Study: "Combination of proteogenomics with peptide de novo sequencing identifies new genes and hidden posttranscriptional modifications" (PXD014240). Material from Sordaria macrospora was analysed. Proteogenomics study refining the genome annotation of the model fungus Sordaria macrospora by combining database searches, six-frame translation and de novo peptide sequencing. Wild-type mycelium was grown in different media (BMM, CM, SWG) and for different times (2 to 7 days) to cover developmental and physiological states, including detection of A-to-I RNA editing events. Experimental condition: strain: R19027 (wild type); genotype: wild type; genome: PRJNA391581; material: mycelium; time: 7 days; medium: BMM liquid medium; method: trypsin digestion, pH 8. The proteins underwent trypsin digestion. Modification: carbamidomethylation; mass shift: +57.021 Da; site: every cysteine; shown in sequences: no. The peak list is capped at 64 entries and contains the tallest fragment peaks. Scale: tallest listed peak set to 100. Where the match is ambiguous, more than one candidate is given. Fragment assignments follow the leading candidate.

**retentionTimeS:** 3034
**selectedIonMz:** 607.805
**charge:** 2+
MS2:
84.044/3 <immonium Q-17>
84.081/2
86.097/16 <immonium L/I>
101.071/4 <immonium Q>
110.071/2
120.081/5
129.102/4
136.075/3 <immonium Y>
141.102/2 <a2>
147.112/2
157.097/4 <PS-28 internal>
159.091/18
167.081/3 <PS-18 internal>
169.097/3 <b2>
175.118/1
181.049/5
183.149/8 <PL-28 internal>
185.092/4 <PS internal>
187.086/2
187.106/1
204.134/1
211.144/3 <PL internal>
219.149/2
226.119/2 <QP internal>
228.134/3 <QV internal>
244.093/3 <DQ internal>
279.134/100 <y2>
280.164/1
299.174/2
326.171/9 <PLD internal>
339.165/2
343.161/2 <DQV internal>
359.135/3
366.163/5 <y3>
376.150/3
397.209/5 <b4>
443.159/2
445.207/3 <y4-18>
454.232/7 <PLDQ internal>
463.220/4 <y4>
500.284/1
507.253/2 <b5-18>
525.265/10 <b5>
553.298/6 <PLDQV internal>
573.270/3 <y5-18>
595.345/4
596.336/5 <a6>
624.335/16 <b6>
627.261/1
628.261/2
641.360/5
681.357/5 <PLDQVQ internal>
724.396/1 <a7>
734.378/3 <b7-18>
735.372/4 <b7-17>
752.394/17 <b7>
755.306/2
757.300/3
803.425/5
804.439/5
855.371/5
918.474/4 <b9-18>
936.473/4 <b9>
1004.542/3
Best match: APLDQVQPSPY
Conf.: confident, 99%
Chemical formula: C55H83N13O18; Intensity explained: 74%; Bonds covered: 7 of 10; Protein: Uncharacterized protein (SMACR_00635, A0A8S8ZY14); Residues: 535-545; Species: Sordaria macrospora; Stretches of unproven order: A1-P2, L3-D4, P10-Y11